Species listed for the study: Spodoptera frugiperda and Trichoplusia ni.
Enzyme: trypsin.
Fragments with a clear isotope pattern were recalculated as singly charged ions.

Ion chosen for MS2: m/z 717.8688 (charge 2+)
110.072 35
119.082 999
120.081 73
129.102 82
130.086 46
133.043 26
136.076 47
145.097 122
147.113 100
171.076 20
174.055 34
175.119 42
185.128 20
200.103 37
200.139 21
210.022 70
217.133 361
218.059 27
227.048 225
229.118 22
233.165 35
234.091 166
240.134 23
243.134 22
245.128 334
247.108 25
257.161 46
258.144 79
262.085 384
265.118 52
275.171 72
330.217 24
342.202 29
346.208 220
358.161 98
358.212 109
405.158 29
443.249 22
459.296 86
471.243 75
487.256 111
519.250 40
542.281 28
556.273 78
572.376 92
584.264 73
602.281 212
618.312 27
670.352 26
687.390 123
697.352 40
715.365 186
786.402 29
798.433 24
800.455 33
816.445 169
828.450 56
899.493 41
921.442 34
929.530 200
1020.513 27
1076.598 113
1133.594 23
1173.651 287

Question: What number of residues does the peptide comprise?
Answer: 12 residues.

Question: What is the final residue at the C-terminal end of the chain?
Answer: The residue is lysine (K).

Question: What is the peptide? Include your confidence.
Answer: TC(cam)PFIEDLIAQK (99%)

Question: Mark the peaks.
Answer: 120.081 [F immonium], 129.102 [y1-H2O], 130.086 [y1-NH3], 133.043 [C(cam) immonium], 147.113 [y1], 234.091 [a2], 257.161 [y2-H2O], 258.144 [y2-NH3], 262.085 [b2], 275.171 [y2], 342.202 [internal-DLI], 346.208 [y3], 358.161 [internal-IED], 358.212 [internal-PFI], 405.158 [internal-C(cam)PF], 459.296 [y4], 471.243 [internal-IEDL], 487.256 [internal-PFIE], 572.376 [y5], 602.281 [internal-PFIED], 715.365 [internal-PFIEDL], 798.433 [y7-H2O], 816.445 [y7], 929.530 [y8], 1076.598 [y9], 1173.651 [y10]

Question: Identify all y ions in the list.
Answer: y1, y2, y3, y4, y5, y7, y8, y9 and y10.

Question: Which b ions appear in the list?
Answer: b2.